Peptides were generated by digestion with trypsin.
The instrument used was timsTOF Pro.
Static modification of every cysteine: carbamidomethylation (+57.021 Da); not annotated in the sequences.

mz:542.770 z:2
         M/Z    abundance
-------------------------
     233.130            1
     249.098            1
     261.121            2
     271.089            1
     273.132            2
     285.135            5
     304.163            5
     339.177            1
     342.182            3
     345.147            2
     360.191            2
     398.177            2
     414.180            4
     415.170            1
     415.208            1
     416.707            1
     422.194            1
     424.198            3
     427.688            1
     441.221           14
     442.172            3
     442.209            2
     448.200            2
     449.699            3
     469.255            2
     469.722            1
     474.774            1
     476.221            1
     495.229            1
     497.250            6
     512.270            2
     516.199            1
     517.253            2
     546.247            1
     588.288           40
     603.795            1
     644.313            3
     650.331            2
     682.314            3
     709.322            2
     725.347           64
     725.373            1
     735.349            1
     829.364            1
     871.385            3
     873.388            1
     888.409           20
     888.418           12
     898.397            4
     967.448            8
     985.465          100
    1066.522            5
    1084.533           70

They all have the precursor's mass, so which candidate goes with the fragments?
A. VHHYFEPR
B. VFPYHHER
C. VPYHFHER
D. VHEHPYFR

It's C: VPYHFHER.

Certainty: secure
Marked peaks: 233.130 [internal-PY-CO] | 261.121 [internal-PY] | 285.135 [internal-HF] | 304.163 [y2+] | 342.182 [b3-H2O+] | 360.191 [b3+] | 414.180 [internal-FHE] | 422.194 [internal-HFH] | 441.221 [y3+] | 448.200 [internal-YHF] | 469.255 [a4+] | 497.250 [b4+] | 588.288 [y4+] | 644.313 [b5+] | 725.347 [y5+] | 871.385 [y6-NH3+] | 888.409 [y6+] | 967.448 [y7-H2O+] | 985.465 [y7+] | 1084.533 [parent+]